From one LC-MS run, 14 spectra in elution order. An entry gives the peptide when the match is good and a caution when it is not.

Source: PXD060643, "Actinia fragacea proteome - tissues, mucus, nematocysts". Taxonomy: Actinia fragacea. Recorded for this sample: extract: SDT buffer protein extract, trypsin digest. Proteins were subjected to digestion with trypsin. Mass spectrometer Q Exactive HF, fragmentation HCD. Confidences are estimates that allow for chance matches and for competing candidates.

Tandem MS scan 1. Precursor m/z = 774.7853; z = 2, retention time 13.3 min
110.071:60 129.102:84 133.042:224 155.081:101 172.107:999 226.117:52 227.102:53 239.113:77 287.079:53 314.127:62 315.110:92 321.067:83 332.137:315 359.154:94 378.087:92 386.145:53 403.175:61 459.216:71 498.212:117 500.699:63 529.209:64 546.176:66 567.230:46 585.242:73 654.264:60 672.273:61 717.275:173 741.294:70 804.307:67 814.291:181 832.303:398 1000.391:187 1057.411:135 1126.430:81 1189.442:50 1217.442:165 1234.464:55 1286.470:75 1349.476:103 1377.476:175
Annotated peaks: nothing assigned
Best candidate: not identified

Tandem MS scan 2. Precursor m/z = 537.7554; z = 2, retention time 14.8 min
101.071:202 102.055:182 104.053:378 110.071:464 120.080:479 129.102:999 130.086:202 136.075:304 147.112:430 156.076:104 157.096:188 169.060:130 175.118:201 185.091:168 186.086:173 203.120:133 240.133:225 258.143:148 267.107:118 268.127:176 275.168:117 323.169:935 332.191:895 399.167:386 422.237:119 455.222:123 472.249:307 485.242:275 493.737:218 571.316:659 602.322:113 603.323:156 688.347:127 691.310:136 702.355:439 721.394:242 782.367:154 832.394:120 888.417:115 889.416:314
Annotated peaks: nothing assigned
Best candidate: no peptide assigned

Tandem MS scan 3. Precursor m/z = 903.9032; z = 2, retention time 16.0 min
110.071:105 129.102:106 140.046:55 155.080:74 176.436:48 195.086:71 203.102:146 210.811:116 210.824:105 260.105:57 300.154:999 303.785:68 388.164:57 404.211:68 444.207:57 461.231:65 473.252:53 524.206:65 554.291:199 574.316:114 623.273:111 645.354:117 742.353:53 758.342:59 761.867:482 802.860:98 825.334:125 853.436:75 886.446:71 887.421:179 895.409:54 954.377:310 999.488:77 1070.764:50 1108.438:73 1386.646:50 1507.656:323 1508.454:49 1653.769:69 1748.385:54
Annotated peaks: nothing assigned
Best candidate: no reliable match

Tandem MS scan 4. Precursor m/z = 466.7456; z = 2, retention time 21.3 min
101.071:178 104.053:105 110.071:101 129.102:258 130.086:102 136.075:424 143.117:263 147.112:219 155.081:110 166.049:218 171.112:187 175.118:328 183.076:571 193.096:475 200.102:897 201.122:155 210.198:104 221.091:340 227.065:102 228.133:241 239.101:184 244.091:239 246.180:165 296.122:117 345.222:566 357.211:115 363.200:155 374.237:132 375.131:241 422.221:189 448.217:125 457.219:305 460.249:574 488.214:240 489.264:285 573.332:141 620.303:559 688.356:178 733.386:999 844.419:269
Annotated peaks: immonium Q (101.07), immonium M (104.05), y1-18 (129.10), y1-17 (130.09), y1 (147.11), b2-17 (183.08), b2 (200.10), internal-QV (228.13), internal-DQ (244.09), y2 (246.18), y3-17 (357.21), y3 (374.24), internal-MDQ (375.13), y7-18^2 (422.22), internal-QLMD (488.21), y4 (489.26), y5 (620.30), y6 (733.39), y7-17 (844.42)
Best candidate: AQLMDQVK
Certainty: probable, 95%

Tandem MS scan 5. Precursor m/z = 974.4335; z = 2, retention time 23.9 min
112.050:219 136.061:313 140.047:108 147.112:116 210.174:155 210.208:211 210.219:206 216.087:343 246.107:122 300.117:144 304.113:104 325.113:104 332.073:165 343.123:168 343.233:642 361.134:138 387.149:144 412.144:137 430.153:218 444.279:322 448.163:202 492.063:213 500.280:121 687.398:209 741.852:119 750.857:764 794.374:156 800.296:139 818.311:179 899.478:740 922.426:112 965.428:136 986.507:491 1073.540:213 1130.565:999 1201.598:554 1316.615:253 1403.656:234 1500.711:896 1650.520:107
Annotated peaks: nothing assigned
Best candidate: no peptide assigned

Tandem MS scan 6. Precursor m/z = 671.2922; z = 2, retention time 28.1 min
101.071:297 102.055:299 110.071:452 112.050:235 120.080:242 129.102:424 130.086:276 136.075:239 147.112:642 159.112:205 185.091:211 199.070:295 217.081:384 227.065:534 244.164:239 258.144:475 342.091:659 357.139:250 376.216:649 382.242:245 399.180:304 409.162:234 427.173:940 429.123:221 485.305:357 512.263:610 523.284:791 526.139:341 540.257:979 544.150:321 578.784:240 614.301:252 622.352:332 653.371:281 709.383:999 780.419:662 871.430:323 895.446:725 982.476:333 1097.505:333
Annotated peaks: nothing assigned
Best candidate: unknown

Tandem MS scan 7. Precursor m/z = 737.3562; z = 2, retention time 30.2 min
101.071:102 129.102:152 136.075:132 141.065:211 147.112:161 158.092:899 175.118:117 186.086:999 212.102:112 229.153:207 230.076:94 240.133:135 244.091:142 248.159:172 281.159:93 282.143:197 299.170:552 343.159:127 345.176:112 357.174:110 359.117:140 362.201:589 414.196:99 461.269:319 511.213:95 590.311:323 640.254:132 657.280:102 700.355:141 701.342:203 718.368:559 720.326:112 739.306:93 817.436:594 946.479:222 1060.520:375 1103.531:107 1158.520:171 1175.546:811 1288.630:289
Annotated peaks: nothing assigned
Best candidate: none found

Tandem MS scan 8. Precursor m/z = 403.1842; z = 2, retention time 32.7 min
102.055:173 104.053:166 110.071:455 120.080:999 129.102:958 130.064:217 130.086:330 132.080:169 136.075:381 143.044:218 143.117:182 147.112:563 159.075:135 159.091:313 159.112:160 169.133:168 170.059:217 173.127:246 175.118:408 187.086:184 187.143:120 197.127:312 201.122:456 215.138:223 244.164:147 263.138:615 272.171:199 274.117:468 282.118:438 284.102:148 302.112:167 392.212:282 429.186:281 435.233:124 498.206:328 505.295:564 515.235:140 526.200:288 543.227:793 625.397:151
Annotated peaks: nothing assigned
Best candidate: unidentified

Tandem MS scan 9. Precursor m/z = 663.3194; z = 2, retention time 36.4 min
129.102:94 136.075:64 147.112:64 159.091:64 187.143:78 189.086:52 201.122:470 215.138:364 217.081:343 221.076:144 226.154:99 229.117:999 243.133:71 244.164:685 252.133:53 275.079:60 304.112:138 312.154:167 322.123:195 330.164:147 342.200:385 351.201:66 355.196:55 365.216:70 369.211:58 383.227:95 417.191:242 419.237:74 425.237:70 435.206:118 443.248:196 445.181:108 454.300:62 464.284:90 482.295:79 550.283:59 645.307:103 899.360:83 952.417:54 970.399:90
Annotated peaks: nothing assigned
Best candidate: not identified

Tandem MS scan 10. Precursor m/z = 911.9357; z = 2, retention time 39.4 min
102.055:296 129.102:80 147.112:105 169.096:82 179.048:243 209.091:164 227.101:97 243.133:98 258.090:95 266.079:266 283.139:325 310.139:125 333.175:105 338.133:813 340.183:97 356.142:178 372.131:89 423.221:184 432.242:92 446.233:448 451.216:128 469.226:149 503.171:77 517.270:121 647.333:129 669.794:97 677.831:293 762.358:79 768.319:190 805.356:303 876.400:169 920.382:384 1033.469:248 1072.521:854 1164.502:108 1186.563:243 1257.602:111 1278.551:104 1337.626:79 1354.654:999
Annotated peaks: nothing assigned
Best candidate: no confident match

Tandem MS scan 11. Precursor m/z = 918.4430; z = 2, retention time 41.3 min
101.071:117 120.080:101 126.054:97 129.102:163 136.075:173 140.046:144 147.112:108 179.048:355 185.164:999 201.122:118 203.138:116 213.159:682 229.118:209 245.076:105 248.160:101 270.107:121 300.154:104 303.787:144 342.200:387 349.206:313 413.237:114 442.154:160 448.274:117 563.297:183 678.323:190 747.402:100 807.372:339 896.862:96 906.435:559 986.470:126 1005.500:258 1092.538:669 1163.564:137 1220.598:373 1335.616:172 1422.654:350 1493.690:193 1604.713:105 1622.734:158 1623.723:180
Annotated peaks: nothing assigned
Best candidate: no peptide assigned

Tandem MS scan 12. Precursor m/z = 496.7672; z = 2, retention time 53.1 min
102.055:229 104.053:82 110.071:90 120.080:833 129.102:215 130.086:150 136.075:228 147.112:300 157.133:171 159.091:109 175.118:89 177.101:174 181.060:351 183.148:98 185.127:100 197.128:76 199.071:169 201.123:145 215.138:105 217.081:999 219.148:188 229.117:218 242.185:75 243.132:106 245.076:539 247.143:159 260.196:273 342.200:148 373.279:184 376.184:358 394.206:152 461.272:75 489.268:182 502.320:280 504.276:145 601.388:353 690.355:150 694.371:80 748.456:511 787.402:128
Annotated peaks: immonium E (102.06), immonium F (120.08), y1-18 (129.10), y1-17 (130.09), y1 (147.11), internal-VE-28 (201.12), internal-EI-28 (215.14), a2 (217.08), internal-FV-28 (219.15), internal-VE (229.12), y2-18 (242.19), internal-EI (243.13), b2 (245.08), internal-FV (247.14), y2 (260.20), internal-VEI (342.20), y3 (373.28), internal-EFV (376.18), internal-FVEI (489.27), y4 (502.32), y5 (601.39), y6 (748.46)
Best candidate: DEFVEILK
Certainty: confident, 98%

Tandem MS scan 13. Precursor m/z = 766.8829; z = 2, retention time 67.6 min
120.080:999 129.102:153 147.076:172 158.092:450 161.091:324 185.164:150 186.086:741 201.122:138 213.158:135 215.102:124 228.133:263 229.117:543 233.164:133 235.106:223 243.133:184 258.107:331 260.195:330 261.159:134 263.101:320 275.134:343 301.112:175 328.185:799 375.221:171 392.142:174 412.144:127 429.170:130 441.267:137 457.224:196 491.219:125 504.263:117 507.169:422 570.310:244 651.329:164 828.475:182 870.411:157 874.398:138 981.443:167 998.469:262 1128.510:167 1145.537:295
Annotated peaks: nothing assigned
Best candidate: not identified

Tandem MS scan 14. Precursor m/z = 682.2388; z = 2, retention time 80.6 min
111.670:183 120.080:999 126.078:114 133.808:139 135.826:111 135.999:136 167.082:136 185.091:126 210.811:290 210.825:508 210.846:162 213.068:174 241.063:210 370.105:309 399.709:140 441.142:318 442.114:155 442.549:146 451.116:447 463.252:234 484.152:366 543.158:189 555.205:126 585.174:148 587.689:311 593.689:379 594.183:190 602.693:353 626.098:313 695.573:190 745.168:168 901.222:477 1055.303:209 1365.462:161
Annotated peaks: nothing assigned
Best candidate: unidentified